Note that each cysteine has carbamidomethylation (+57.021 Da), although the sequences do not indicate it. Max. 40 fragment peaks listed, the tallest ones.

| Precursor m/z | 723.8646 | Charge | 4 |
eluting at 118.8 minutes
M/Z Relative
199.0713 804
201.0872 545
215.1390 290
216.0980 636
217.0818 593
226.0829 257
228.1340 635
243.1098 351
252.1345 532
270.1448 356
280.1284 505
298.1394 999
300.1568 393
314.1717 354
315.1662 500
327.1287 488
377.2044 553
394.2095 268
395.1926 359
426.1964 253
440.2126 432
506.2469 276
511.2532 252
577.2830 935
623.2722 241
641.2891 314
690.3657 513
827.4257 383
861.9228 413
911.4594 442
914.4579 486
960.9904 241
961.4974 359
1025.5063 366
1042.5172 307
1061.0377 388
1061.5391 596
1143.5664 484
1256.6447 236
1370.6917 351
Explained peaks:
| m/z | ion |
|---|---|
| 377.2044 | y3 |
| 506.2469 | y4 |
| 577.2830 | y5 |
| 690.3657 | y6 |
| 827.4257 | y7 |
| 914.4579 | y8 |
| 1042.5172 | y9 |
| 1143.5664 | y10 |
| 1256.6447 | y11 |
| 1370.6917 | y12 |
| 861.9228 | y15++ |
| 911.4594 | y16++ |
| 960.9904 | y17++ |
| 1025.5063 | y18++ |
| 1061.0377 | y19++ |
| 217.0818 | b2 |
| 199.0713 | b2-H2O |
| 298.1394 | b3-H2O |
| 426.1964 | b4-H2O |
| 641.2891 | b6-H2O |
| 201.0872 | int. AE |
| 215.1390 | int. TL |
| 216.0980 | int. NT |
| 228.1340 | int. VQ |
| 243.1098 | int. QN |
| 300.1568 | int. AEV |
| 314.1717 | int. LAE |
| 315.1662 | int. SVQ |
| 961.4974 | y17++ iso1 |
| 1061.5391 | y19++ iso1 |
Proposed peptide: ESVQNTLAEVVSQHNLTQSHIAETEK
Confidence: moderate, 65%
Next best: ESVQNTIAEVVSQHNLTQSHIAETEK, very low, 35%
These differ only by I and L, which have the same mass.

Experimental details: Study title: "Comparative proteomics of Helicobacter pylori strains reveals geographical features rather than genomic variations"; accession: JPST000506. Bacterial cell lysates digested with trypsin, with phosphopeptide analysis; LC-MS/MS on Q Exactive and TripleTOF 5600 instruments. Conditions of this sample: organism: Helicobacter pylori. Protease for the digest: trypsin.